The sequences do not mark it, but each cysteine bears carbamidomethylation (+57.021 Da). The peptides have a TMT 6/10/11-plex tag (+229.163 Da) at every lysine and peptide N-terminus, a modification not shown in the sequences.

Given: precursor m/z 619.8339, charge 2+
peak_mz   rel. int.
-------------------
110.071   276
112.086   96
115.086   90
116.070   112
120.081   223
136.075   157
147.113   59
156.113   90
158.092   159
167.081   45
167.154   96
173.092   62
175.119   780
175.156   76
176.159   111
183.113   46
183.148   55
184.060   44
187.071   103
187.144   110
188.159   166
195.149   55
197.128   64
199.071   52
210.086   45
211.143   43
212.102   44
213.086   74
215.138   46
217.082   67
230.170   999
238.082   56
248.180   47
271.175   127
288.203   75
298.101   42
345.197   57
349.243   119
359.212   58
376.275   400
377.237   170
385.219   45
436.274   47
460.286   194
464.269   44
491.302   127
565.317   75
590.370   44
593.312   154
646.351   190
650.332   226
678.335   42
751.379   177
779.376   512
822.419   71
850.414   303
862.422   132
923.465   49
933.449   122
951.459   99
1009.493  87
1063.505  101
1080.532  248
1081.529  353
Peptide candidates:
1. FSEGEATLR	0.99
Bonds covered: 8 of 8
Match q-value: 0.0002
Protein: Glutamine--tRNA ligase (QARS1, P47897)
Location: 395-403
Measured neutral mass: 1237.653 Da
Stretches of unproven order: none
Ions assigned: imm(R-NH3) = 112.086, imm(F) = 120.081, y1-NH3 = 158.092, int. AT = 173.092, y1 = 175.119, int. EG = 187.071, int. TL-CO = 187.144, int. TL-H2O = 197.128, int. SE-H2O = 199.071, int. TL = 215.138, int. SE = 217.082, whole tag = 230.170, y2-NH3 = 271.175, y2 = 288.203, a1 = 349.243, b1 = 377.237, a2 = 436.274, y4 = 460.286, b2 = 464.269, a3 = 565.317, b3 = 593.312, y6 = 646.351, b4 = 650.332, a5 = 751.379, b5 = 779.376, a6 = 822.419, b6 = 850.414, y8 = 862.422, a7 = 923.465, b7-H2O = 933.449, b7 = 951.459

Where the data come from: The sample analysed here came from Homo sapiens. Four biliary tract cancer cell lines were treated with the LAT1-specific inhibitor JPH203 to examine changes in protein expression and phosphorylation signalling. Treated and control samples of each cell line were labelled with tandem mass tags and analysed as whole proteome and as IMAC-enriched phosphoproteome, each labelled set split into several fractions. Sample conditions: strain: KKU-100; material: biliary tract cancer cells; extract: whole proteome. Proteins were proteolysed with trypsin. Which instrument? Q Exactive.